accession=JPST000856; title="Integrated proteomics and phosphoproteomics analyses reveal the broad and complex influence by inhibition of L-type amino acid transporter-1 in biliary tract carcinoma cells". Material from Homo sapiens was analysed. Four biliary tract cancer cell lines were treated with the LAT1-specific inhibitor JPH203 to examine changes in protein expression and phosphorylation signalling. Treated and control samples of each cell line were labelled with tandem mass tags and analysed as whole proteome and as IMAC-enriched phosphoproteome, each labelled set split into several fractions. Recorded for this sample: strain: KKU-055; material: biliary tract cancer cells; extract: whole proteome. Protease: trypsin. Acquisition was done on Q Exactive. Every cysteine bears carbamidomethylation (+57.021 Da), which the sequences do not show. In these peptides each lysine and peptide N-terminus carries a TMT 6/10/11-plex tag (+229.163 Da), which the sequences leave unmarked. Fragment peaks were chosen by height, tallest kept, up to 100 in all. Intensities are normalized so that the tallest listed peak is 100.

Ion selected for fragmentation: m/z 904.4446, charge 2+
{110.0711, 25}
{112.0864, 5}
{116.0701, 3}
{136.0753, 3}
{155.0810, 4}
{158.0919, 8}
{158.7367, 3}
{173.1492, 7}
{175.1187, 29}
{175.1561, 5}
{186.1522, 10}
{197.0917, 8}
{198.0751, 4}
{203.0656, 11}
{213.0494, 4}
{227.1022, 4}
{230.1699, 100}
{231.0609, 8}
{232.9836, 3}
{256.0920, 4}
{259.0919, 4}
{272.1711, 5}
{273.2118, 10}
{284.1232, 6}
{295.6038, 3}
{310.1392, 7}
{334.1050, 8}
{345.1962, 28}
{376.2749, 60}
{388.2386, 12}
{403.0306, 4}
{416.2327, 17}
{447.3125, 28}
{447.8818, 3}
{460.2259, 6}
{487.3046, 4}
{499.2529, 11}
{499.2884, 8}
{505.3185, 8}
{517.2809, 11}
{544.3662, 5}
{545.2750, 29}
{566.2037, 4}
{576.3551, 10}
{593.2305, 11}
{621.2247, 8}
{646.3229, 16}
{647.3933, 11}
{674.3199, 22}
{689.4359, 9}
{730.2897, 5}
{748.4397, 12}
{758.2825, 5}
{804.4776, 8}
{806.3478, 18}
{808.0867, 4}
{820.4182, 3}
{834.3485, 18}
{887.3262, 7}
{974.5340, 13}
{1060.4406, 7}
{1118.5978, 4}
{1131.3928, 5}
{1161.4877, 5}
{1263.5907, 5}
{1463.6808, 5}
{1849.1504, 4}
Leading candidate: DAEECPETAEAK [almost certain]
Monoisotopic mass: 1806.8711 Da; Mass error: +1.9 ppm; Share of listed intensity explained: 57%; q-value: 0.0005; Protein match: Serine/threonine-protein phosphatase 6 regulatory subunit 3 (PPP6R3, Q5H9R7); Position in protein: 832-843; Protein's organism: Homo sapiens; Measured neutral mass: 1806.875 Da
Annotation: 230.1699 intact tag | 345.1962 b1 | 376.2749 y1 | 388.2386 a2 | 416.2327 b2 | 447.3125 y2 | 517.2809 a3 | 545.2750 b3 | 576.3551 y3 | 646.3229 a4 | 647.3933 y4 | 674.3199 b4 | 748.4397 y5 | 806.3478 a5 | 834.3485 b5 | 974.5340 y7 | 1060.4406 b7 | 1161.4877 b8 | 1463.6808 y11